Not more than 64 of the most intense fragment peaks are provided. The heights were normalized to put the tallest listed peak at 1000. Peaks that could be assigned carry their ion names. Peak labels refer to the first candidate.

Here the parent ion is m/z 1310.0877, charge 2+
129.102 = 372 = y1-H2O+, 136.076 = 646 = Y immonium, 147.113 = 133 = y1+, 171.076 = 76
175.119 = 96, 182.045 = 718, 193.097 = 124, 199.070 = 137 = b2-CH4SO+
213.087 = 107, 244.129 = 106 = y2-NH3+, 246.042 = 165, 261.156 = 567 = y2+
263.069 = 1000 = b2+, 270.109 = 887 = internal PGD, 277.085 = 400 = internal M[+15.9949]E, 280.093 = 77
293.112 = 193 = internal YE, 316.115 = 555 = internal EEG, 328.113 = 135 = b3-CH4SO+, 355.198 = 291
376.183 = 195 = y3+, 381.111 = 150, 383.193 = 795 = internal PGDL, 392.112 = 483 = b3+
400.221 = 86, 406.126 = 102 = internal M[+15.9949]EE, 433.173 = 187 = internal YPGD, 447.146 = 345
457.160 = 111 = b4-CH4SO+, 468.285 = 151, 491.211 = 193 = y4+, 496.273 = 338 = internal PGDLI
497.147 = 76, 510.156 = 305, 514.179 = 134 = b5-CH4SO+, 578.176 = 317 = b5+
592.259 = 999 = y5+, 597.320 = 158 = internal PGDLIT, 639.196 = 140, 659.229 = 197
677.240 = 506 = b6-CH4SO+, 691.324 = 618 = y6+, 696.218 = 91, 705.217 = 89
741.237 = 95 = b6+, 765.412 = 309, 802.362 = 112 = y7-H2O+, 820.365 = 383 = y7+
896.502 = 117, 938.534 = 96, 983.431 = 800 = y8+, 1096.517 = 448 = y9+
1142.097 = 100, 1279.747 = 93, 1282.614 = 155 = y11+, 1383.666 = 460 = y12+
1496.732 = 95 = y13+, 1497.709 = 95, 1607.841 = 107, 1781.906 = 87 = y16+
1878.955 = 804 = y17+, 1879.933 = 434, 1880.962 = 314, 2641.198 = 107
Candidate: DM[+15.9949]EEGYPGDLITSVIYEVTDDNK (0.99)
Elemental formula: C112H171N25O45S
Calculated monoisotopic mass: 2618.1582 Da
Mass error: +1.0 ppm
Matched intensity: 73%
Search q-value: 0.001
Neutral mass: 2618.161 Da
Stretches of unproven order: D1-M2, E4-G5, G8-L10, S13-V14

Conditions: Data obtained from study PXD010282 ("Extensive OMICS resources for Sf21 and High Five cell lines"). Species in the dataset: Spodoptera frugiperda and Trichoplusia ni. Sample details: strain: Sf21; material: cells; extract: tryptic peptides, high pH reversed-phase prefractionated; method: MaxQuant Andromeda peak list, HCD FTMS. Protease for the digest: trypsin. Fragment peaks have been charge-reduced to 1+ wherever their charge could be determined.